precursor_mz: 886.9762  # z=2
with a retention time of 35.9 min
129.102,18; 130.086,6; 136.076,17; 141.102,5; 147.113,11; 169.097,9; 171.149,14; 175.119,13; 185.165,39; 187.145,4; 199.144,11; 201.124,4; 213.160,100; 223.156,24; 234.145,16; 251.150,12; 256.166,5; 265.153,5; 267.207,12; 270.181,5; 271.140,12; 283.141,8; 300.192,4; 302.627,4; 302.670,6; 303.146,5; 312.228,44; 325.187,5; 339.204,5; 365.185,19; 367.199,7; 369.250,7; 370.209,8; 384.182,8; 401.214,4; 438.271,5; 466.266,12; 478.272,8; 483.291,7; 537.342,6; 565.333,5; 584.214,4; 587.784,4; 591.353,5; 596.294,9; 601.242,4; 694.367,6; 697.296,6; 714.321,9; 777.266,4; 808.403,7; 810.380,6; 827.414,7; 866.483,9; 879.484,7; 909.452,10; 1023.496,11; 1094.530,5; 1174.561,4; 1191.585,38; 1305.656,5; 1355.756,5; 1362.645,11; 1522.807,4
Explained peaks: 129.10 -> y1-18, 130.09 -> y1-17, 141.10 -> int PA-28, 147.11 -> y1, 169.10 -> int PA, 171.15 -> int VV-28, 185.17 -> a2, 199.14 -> int VV, 213.16 -> b2, 234.15 -> y2, 256.17 -> int VVG, 271.14 -> int VGN, 283.14 -> int NPA, 312.23 -> b3, 365.19 -> y3, 369.25 -> int LVVG, 370.21 -> int VVGN, 478.27 -> y4, 565.33 -> b6-17, 587.78 -> y11-17^2, 591.35 -> y5, 596.29 -> y11^2, 601.24 -> int PANTNC, 694.37 -> y6, 808.40 -> y7, 909.45 -> y8, 1023.50 -> y9, 1094.53 -> y10, 1174.56 -> y11-17, 1191.59 -> y11, 1362.65 -> y13
Possible identities:
1. VLVVGNPANTNCLIMSK (prob. 0.99)
Formula: C76H133N21O23S2
Monoisotopic mass: 1771.9325 Da
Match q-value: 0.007
From protein: Malate dehydrogenase, cytoplasmic (EmuJ_000417100, A0A068Y451)
Protein positions: 126-142

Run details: The sample was sourced from Echinococcus multilocularis. The sample: material: metacestode vesicle tissue; method: nanoLC C18, Q Exactive, data-dependent label-free. Protease for the digest: trypsin. The technique used to fragment the peptides was HCD.